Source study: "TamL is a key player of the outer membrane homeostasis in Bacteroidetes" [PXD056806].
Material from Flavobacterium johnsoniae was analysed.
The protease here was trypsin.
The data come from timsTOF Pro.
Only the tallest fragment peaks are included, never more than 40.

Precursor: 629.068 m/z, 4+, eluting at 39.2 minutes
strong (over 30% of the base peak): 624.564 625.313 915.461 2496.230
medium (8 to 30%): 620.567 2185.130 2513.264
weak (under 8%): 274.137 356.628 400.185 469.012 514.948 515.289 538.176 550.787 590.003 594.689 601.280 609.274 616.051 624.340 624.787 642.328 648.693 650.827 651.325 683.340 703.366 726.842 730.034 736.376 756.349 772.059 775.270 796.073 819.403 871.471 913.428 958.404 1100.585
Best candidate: QAEEDAKAELKAEGKPEQIWDK
Confidence: probable, 90%
Molecular formula: C109H173N29O39 | Explained intensity: 36% | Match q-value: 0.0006 | Protein: Elongation factor Ts (tsf, A5FJI4) | Protein positions: 244-265 | Taxon: Flavobacterium johnsoniae | Observed mass: 2512.243 Da | Stretches of unproven order: Q1-A2, E4-K7, A8-K11, A12-E13, G14-K15, P16-K22
Fragment annotation: 550.787 [y9 2+], 624.564 [p-H2O 4+], 642.328 [y11-NH3 2+], 650.827 [y11 2+], 651.325 [y11 2+ M+1], 726.842 [b14-H2O 2+], 772.059 [y20 3+], 871.471 [y15 2+], 915.461 [y7], 1100.585 [y9], 2185.130 [y19], 2513.264 [p]